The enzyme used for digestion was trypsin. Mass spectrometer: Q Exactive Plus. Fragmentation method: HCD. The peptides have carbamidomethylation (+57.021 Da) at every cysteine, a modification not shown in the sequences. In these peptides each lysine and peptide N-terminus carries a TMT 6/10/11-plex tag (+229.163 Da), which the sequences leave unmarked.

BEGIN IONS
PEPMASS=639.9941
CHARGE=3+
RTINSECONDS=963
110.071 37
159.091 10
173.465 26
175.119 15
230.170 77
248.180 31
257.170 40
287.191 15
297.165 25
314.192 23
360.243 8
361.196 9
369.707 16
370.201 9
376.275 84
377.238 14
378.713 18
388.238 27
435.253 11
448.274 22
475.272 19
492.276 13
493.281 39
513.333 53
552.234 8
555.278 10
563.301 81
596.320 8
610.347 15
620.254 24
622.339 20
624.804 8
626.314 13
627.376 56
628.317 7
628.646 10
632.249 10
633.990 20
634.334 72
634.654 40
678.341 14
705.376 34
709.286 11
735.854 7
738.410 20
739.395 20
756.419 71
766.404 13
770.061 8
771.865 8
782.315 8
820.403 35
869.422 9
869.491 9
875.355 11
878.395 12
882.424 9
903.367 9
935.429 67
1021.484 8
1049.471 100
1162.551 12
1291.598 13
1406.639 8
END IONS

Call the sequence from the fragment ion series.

The precursor's neutral mass is 1916.960 Da, given m/z 639.9941 and charge 3+.

y series from the C-terminal end, starting value H2O + H+ (19.018):
y1 376.275: +357.257 = K(+229.16)
y2 513.333: +137.058 = H
y3 627.376: +114.043 = N
y4 756.419: +129.043 = E
End of the y ladder to MH+: 1161.55 = unidentified residues

b ions read from the N-terminal end; the starting point is a proton (1.007):
b1 377.238: +376.231 = F with the terminal +229.16
b2 448.274: +71.036 = A
b3 563.301: +115.027 = a gap consistent with D
b4 634.334: +71.033 = A
b5 705.376: +71.042 = A
b6 820.403: +115.027 = D
b7 935.429: +115.026 = D
b8 1049.471: +114.042 = N
b9 1162.551: +113.080 = L/I
b10 1291.598: +129.047 = E
Step from the final b ion to the whole peptide (MH+ - H2O): 608.36 = unidentified residues

Putting the steps together: FA{115.027}AADDNLENHK. This is not a full sequence. L is written for L/I.

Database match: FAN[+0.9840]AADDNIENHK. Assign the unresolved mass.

Gap 115.027 -> N[+0.9840] (115.027)
Peptide mass: 1916.963 Da (calculated).

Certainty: 0.99
What each peak is:
376.28,y(1)
513.33,y(2)
257.17,y(2)++
627.38,y(3)
314.19,y(3)++
756.42,y(4)
378.71,y(4)++
435.25,y(5)++
492.28,y(6)++
678.34,y(10)++
735.85,y(11)++
377.24,b(1)
448.27,b(2)
563.30,b(3)
634.33,b(4)
705.38,b(5)
820.40,b(6)
935.43,b(7)
1049.47,b(8)
1162.55,b(9)
1291.60,b(10)
610.35,y(3)-NH3
738.41,y(4)-H2O
739.40,y(4)-NH3
369.71,y(4)-H2O++
370.20,y(4)-NH3++
633.99,precursor-H2O+++
110.07,imm(H)
230.17,cleaved tag